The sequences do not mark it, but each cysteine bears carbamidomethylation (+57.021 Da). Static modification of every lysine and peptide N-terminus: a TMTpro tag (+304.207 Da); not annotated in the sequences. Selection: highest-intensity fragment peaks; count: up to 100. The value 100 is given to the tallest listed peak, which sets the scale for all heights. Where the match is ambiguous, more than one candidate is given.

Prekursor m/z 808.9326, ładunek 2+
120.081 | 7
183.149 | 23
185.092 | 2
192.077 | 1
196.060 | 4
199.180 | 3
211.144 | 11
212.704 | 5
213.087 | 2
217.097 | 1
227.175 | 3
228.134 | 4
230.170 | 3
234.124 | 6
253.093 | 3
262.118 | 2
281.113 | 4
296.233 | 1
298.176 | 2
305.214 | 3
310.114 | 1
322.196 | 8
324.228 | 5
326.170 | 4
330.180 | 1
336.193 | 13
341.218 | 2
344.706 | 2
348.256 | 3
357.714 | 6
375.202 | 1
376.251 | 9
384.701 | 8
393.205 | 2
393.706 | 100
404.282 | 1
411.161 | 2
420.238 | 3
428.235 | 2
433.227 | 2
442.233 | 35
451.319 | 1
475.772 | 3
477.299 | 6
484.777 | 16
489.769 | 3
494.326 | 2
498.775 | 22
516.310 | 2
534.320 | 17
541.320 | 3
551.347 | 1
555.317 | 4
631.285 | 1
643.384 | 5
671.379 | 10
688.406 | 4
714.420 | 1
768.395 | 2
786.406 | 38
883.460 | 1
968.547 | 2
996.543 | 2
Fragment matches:
y2 +FD 281.113
b1 +A 376.251
b2 +T 477.299
b3 +G 534.320
b4 +H 671.379
b5 +D 786.406
b6 +P 883.460
b6 2+ 442.233
b7 +I 996.543
b7 2+ 498.775
b8 2+ +I 555.317
b3-H2O 516.310
b5-H2O 768.395
b6-H2O 2+ 433.227
b7-H2O 2+ 489.769
a1 348.256
a4 643.384
a7 968.547
internal-GHD 310.114
internal-PII 324.228
internal-DPI 326.170
internal-ILN 341.218
internal-LNF 375.202
internal-TGHD 411.161
F immonium 120.081
intact tag 305.214
Putative peptide: ATGHDPIILNFD
How sure: very high
PTMs: only the fixed ones | Calculated mass: 1615.8531 Da | Cleavages seen: 9 of 11 | Protein: PrdX deacylase domain-containing protein 1 (Prorsd1, A0ABZ3NNM8) | Residues whose order the peaks leave open: L9-N10, F11-D12

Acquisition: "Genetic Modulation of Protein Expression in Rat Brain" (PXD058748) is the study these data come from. The sample material stems from Rattus norvegicus. Recorded for this sample: material: whole brain. Enzyme: trypsin. Mass spectrometer Orbitrap Fusion, fragmentation HCD.